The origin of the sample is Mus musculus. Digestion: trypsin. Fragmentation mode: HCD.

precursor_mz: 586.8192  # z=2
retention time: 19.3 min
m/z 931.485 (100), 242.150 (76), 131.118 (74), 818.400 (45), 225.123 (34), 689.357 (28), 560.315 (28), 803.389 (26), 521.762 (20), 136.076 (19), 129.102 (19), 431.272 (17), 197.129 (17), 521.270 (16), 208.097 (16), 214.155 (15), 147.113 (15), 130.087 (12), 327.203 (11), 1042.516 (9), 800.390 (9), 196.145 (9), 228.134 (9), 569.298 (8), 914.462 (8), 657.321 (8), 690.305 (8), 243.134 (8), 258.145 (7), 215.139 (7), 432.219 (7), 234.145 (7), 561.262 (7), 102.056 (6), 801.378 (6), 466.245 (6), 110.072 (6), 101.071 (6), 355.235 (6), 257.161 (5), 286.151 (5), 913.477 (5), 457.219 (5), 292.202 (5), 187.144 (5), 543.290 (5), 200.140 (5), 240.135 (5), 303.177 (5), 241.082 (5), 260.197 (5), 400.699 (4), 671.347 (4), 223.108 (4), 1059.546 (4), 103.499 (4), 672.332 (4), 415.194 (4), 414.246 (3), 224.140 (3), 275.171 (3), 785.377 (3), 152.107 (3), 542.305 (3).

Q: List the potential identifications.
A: LQLEEERQK
How sure: near certain
Other contenders: none in contention

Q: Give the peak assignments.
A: 147.113 [y1], 275.171 [y2], 431.272 [y3], 560.315 [y4], 689.357 [y5], 818.400 [y6], 931.485 [y7], 466.245 [y7 2+], 1059.546 [y8], 242.150 [b2], 355.235 [b3], 129.102 [y1-H2O], 130.087 [y1-NH3], 257.161 [y2-H2O], 258.145 [y2-NH3], 414.246 [y3-NH3], 542.305 [y4-H2O], 543.290 [y4-NH3], 671.347 [y5-H2O], 672.332 [y5-NH3], 800.390 [y6-H2O], 801.378 [y6-NH3], 400.699 [y6-H2O 2+], 913.477 [y7-H2O], 914.462 [y7-NH3], 1042.516 [y8-NH3], 521.270 [y8-H2O 2+], 521.762 [y8-NH3 2+], 224.140 [b2-H2O], 225.123 [b2-NH3], 214.155 [a2], 215.139 [int LE-CO], 243.134 [int LE], 286.151 [int ER], 415.194 [int EER], 101.071 [immonium Q], 102.056 [immonium E]

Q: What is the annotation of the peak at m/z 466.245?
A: At m/z 466.245: y7 2+, corresponding to the last 7 residues (LEEERQK), charge 2+.